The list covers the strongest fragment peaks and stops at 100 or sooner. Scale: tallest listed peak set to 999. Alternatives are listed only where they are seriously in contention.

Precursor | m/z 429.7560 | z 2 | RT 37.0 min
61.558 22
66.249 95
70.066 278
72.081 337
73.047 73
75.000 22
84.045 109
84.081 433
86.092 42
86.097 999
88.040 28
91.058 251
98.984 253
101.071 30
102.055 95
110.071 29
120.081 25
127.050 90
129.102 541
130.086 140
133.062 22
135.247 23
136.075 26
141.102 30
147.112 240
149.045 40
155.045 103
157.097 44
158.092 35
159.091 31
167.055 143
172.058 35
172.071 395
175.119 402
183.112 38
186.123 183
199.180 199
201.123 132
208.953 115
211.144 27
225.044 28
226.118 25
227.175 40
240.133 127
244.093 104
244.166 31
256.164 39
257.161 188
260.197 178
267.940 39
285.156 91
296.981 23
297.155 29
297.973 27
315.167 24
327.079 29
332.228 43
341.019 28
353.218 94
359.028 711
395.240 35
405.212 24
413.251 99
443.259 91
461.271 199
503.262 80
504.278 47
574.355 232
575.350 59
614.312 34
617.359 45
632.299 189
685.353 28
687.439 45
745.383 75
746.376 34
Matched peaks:
84.045: imm(E-18)
84.081: imm(K-17)
86.097: imm(L/I)
102.055: imm(E)
129.102: y1-18
130.086: y1-17
147.112: y1
155.045: b2-17
172.071: b2
257.161: a3
285.156: b3
297.155: int. EGK-18
315.167: int. EGK
332.228: y3
443.259: y4-18
461.271: y4
574.355: y5
687.439: y6
Best hit: GNLLEGKK
Assignment confidence: very high
Alternative assignments: nothing close
Theoretical neutral mass: 857.4971 Da; Matched intensity: 43%; Bond coverage: 5 of 7; Organism: Saccharomyces cerevisiae; Measured neutral mass: 857.497 Da; Order taken from the database: G1-N2, G6-K7

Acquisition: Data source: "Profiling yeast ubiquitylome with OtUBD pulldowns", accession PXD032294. Biological source: Saccharomyces cerevisiae. The sample: material: whole cell lysate, affinity pulldown eluate; medium: YPD; time: mid-exponential phase. Cleaved with trypsin. Tandem mass spectra were obtained on Q Exactive.